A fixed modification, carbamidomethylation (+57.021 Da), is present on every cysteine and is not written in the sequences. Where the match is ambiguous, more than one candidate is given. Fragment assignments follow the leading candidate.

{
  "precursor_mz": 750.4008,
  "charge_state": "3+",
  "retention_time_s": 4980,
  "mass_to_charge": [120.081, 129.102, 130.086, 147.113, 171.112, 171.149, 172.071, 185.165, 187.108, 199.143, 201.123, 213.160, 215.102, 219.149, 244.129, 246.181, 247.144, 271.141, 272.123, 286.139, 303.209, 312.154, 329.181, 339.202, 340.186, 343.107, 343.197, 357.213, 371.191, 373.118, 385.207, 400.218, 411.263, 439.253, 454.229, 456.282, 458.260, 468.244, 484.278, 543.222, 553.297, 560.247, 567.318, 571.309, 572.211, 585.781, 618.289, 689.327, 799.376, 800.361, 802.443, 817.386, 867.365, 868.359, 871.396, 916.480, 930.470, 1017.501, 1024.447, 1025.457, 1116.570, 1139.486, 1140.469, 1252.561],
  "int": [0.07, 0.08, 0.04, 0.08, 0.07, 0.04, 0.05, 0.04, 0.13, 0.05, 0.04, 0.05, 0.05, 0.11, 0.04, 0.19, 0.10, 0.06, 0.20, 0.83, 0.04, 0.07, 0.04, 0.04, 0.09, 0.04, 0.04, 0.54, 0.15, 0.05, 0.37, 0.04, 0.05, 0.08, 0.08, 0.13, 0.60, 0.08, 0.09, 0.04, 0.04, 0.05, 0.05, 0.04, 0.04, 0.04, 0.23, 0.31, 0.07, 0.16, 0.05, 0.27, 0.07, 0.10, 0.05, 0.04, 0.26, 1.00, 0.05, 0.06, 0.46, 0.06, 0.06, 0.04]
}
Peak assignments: 147.113: y1 +K, 246.181: y2 +V, 802.443: y8, 916.480: y9 +N, 172.071: b2 +NG, 271.141: b3 +V, 553.297: b10²⁺, 129.102: y1-H2O, 130.086: y1-NH3, 468.244: b5-NH3
Candidate sequences:
#1 NGVLTEHQLIEVNGQNTVGVK | fairly high
PTMs: none | Formula: C96H161N29O33 | Monoisotopic mass: 2248.1812 Da | Matched intensity: 8% | Precursor neutral mass: 2248.181 Da

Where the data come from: Organism(s): Dreissena rostriformis bugensis. Sample details: material: digestive gland. For digestion, trypsin was used. Data acquired on Q Exactive HF-X.